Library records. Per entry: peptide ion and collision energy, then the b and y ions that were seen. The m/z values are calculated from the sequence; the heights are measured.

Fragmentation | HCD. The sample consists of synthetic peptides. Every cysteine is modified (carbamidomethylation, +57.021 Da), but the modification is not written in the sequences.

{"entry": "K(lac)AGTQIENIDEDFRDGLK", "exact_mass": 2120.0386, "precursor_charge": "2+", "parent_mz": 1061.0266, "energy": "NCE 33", "peaks": {"147.11": [154, "y1"], "260.20": [122, "y2"], "272.16": [223, "b2"], "317.22": [214, "y3"], "329.18": [425, "b3"], "430.23": [235, "b4"], "558.29": [293, "b5"], "588.35": [167, "y5"], "671.37": [155, "b6"], "735.41": [694, "y6"], "925.45": [190, "y16^2+"], "979.48": [633, "y8"], "1094.51": [688, "y9"], "1207.60": [207, "y10"], "1321.64": [400, "y11"], "1450.68": [999, "y12"], "1563.76": [372, "y13"], "1691.82": [191, "y14"], "1804.83": [146, "b15"], "1849.89": [155, "y16"]}}

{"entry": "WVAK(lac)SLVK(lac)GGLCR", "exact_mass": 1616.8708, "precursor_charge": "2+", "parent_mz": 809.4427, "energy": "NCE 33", "peaks": {"175.12": [350, "y1"], "286.15": [999, "b2"], "357.19": [395, "b3"], "505.26": [61, "y4"], "557.31": [138, "b4"], "557.32": [138, "b9^2+"], "562.28": [228, "y5"], "757.42": [95, "b6"]}}

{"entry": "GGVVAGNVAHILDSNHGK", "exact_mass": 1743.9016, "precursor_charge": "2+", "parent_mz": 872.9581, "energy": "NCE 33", "peaks": {"115.05": [275, "b2"], "147.11": [270, "y1"], "214.12": [979, "b3"], "313.19": [156, "b4"], "441.25": [525, "b6"], "555.29": [999, "b7"], "1290.68": [327, "b14"], "1404.72": [667, "b15"]}}

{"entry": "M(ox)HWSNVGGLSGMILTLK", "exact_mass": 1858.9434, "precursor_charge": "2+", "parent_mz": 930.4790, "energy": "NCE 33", "peaks": {"147.11": [350, "y1"], "260.20": [209, "y2"], "285.10": [999, "b2"], "361.24": [287, "y3"], "471.18": [408, "b3"], "474.33": [203, "y4"], "499.73": [85, "b9^2+"], "558.21": [59, "b4"], "587.41": [95, "y5"], "672.26": [104, "b5"], "771.32": [160, "b6"], "775.47": [123, "y7"], "856.96": [61, "y16^2+"], "862.51": [138, "y8"], "885.37": [83, "b8"], "998.45": [57, "b9"], "1032.61": [122, "y10"], "1089.63": [450, "y11"], "1142.50": [89, "b11"], "1273.55": [155, "b12"], "1302.74": [134, "y13"], "1386.63": [61, "b13"], "1389.78": [395, "y14"], "1575.86": [286, "y15"]}}

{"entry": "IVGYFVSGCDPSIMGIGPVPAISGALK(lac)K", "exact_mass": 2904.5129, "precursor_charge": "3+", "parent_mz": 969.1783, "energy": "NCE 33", "peaks": {"147.11": [195, "y1"], "213.16": [112, "b2"], "270.18": [132, "b3"], "347.23": [209, "y2"], "433.24": [71, "b4"], "478.79": [217, "y9^2+"], "531.35": [66, "y4"], "588.37": [81, "y5"], "675.40": [324, "y6"], "679.38": [110, "b6"], "788.49": [167, "y7"], "859.52": [75, "y8"], "956.58": [999, "y9"], "983.47": [142, "b9"], "1152.70": [369, "y11"], "1209.72": [399, "y12"], "1379.83": [106, "y14"]}}